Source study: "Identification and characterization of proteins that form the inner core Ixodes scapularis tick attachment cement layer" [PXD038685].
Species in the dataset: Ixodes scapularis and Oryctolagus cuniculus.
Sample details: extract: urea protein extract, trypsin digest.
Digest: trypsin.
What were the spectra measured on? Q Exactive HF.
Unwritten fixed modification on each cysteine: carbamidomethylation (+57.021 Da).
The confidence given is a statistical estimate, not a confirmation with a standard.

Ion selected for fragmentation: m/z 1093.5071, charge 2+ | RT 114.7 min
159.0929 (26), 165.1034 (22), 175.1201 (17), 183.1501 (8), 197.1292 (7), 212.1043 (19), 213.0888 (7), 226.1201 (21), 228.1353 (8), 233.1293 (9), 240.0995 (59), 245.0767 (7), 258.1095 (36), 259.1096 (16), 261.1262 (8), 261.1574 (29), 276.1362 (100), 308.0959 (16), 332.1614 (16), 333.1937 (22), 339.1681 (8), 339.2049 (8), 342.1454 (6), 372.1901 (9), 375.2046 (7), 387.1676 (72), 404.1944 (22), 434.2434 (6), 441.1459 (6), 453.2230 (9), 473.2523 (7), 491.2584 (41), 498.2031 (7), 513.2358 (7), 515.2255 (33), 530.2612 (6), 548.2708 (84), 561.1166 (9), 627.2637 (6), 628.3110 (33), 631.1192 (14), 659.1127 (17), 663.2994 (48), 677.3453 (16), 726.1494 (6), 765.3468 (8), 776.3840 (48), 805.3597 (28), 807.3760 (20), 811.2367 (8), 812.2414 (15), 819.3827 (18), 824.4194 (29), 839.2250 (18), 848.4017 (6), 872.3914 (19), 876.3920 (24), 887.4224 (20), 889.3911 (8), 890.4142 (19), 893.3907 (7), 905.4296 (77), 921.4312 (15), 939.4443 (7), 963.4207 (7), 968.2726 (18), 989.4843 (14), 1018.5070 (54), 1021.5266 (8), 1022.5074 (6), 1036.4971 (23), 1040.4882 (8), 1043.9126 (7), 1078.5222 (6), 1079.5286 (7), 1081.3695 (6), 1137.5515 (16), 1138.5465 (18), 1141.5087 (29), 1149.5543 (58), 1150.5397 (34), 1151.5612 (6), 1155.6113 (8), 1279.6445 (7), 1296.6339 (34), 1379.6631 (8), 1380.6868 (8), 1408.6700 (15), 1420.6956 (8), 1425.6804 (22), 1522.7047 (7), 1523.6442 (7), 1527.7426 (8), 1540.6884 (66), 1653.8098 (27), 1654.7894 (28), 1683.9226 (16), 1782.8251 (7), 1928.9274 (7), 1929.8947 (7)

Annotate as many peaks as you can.
y_2+ 261.1574 | y_4+ 491.2584 | y_5+ 548.2708 | y_6+ 663.2994 | y_7+ 776.3840 | y_8+ 905.4296 | y_9+ 1018.5070 | y_10+ 1149.5543 | y_11+ 1296.6339 | y_12+ 1425.6804 | y_13+ 1540.6884 | y_16+ 1928.9274 | b_2+ 258.1095 | y_3-H2O+ 372.1901 | y_5-H2O+ 530.2612 | y_8-H2O+ 887.4224 | y_13-H2O+ 1522.7047 | y_13-NH3+ 1523.6442 | b_2-H2O+ 240.0995 | b_3-H2O+ 387.1676 | b_4-H2O+ 515.2255 | b_5-H2O+ 628.3110 | b_7-H2O+ 872.3914 | int DE 245.0767 | int QF 276.1362 | int QFQ 404.1944

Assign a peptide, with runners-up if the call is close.
EQFQIDEFMIELDGTENK (0.99)

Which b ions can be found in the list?
b2.

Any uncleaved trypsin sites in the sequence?
Count: 0.